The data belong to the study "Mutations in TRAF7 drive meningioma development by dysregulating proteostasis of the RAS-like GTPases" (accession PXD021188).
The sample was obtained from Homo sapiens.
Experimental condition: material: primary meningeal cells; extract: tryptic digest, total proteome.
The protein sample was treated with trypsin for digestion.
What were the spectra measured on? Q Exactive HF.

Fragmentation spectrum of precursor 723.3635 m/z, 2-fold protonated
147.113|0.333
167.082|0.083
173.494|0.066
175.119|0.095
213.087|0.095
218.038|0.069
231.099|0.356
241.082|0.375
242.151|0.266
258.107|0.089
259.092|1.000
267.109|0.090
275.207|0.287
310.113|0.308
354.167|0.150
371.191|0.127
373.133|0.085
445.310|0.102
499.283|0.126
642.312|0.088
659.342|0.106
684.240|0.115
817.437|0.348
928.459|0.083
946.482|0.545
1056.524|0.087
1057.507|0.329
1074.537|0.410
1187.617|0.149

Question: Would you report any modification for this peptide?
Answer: No.

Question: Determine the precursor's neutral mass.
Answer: 1444.712 Da = 2 × (m/z − 1.00728).

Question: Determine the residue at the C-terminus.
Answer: Lysine, symbol K.

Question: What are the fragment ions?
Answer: {"147.11": "y1", "231.10": "a2", "241.08": "b2-18", "242.15": "internal IQ", "258.11": "internal QE", "259.09": "b2", "275.21": "y2", "354.17": "b3-18", "371.19": "internal EIQ", "373.13": "internal ENE", "445.31": "y4", "817.44": "y7", "928.46": "y8-18", "946.48": "y8", "1056.52": "y9-18", "1057.51": "y9-17", "1074.54": "y9", "1187.62": "y10"}

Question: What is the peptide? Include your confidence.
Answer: EEIQENEEAVKK
Confidence: 99%

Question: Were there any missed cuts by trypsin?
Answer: Total missed: 1 (after K11).

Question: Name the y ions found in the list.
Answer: y1, y2, y4, y7, y8, y9 and y10.

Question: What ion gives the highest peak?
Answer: The peak at m/z 259.092 belongs to b2, i.e. the first 2 residues (EE), charge 1+.

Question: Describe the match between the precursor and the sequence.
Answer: Expected m/z 723.3596; deviation +5.5 ppm.